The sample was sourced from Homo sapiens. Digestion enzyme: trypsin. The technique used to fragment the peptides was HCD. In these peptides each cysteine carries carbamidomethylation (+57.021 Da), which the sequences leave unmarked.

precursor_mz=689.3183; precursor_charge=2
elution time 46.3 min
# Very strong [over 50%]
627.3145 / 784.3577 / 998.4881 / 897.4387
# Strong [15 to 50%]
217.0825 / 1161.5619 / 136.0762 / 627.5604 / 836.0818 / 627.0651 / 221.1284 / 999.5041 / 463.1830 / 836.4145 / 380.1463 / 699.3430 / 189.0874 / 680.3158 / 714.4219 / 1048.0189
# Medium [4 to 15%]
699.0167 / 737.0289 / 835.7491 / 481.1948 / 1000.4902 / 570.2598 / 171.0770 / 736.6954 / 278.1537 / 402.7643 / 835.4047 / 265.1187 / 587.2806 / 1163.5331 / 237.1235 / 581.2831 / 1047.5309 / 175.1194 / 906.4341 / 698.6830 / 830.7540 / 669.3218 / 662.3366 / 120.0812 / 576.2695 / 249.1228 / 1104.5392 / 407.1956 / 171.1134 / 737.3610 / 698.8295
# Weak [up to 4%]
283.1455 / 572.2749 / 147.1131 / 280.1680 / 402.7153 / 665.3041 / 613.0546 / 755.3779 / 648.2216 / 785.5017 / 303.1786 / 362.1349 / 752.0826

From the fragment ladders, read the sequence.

Neutral mass 1376.622 Da (precursor m/z 689.3183, 2+).

y ions: C-terminus first, starting mass water plus a proton (19.018):
y1 147.1131: +128.0953 = K
y2 278.1537: +131.0406 = M
y3 407.1956: +129.0419 = E
y4 570.2598: +163.0642 = Y
y5 669.3218: +99.0620 = V
y6 784.3577: +115.0359 = D
y7 897.4387: +113.0810 = L/I
y8 998.4881: +101.0494 = T
y9 1161.5619: +163.0738 = Y
Intact peptide (MH+) less the final y ion: 216.07 = a gap consistent with D + T, or E + S

b series, N-terminal end first, starting from the mass of a proton (1.007):
b2 217.0825: +216.0752 = a gap consistent with D + T, or E + S
b3 380.1463: +163.0638 = Y
b4 481.1948: +101.0485 = T

The steps fix (216.0752 Da)YTLDVYEMK, where a mass stands for residues that they leave open. L is written for L/I.

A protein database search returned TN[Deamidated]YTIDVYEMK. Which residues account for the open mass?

- TN[Deamidated]: calculated 216.075, observed 216.0752
Total: 1376.617 Da calculated, 1376.622 Da from the precursor.

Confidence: confident, 99%
Ions assigned: {"784.3577": "y6", "998.4881": "y8", "897.4387": "y7", "217.0825": "b2", "1161.5619": "y9", "136.0762": "imm Y", "463.1830": "b4-H2O", "380.1463": "b3", "189.0874": "a2", "680.3158": "precursor-H2O^2+", "481.1948": "b4", "570.2598": "y4", "278.1537": "y2", "265.1187": "internal-YT", "237.1235": "internal-YT-CO", "581.2831": "y9^2+", "669.3218": "y5", "576.2695": "b5-H2O", "407.1956": "y3", "572.2749": "y9-H2O^2+", "147.1131": "y1", "362.1349": "b3-H2O"}